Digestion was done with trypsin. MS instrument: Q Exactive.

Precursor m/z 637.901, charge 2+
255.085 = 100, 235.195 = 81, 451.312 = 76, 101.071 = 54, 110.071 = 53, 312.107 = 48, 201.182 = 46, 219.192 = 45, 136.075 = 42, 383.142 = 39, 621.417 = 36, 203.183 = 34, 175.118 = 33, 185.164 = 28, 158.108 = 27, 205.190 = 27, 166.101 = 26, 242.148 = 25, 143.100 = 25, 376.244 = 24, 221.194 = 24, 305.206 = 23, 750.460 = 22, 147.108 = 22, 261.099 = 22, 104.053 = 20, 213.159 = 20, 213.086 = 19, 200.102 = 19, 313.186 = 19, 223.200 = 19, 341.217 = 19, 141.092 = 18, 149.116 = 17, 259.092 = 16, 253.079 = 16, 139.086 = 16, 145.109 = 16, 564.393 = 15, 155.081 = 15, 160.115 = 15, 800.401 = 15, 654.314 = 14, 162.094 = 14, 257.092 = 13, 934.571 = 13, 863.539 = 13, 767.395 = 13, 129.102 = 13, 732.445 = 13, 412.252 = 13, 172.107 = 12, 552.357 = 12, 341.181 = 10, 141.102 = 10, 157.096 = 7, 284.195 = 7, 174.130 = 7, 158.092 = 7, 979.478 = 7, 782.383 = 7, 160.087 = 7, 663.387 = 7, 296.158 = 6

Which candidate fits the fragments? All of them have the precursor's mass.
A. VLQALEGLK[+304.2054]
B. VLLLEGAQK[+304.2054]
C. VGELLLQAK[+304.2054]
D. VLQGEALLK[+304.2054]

The peptide is VLQALEGLK[+304.2054] (A).

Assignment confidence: 0.99
Fragment ions:
* 101.071 = immonium Q
* 185.164 = a2
* 213.159 = b2
* 341.217 = b3
* 412.252 = b4
* 451.312 = y1
* 564.393 = y2
* 621.417 = y3
* 732.445 = y4-H2O
* 750.460 = y4
* 863.539 = y5
* 934.571 = y6